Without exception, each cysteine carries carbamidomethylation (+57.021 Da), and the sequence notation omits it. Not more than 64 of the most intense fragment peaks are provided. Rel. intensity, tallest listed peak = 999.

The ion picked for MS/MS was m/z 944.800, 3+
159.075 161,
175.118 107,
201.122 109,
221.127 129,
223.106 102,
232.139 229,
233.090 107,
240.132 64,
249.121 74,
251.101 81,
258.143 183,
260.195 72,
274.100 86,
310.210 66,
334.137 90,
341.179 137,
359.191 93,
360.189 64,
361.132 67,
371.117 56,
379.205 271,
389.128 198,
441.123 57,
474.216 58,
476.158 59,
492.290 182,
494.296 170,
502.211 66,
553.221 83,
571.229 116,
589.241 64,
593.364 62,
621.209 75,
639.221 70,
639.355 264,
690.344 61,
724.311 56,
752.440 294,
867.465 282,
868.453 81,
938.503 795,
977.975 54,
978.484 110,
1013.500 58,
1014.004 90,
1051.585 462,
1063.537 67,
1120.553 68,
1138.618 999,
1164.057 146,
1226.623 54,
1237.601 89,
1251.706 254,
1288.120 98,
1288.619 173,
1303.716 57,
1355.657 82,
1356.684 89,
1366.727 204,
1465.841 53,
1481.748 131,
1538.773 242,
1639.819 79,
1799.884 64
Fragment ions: b2 = 159.08, b3-H2O = 240.13, b3 = 258.14, y2 = 260.20, b4-H2O = 341.18, b4 = 359.19, y4 = 494.30, y5 = 593.36, y17 2+ = 977.98, y17 2+ 13C = 978.48, y18 2+ = 1013.50, y18 2+ 13C = 1014.00, y20 2+ = 1120.55, y21 2+ = 1164.06, y10 = 1226.62, y22 2+ = 1237.60, y23 2+ = 1288.12, y23 2+ 13C = 1288.62, y11 = 1355.66
Proposed peptides:
1. TGVTFSDVAGVDEAKEEFEEVVSFLK | 90%
Modifications: none
Formula: C127H194N28O45
Intensity explained: 21%
Bonds covered: 12 of 25
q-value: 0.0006
Neutral mass: 2831.378 Da
Order not fixed by the main ion series: T1-G2, D7-V8, G10-K15, E17-V21, S23-F24, L25-K26

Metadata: Protease: trypsin. The mass spectrometer was Q Exactive.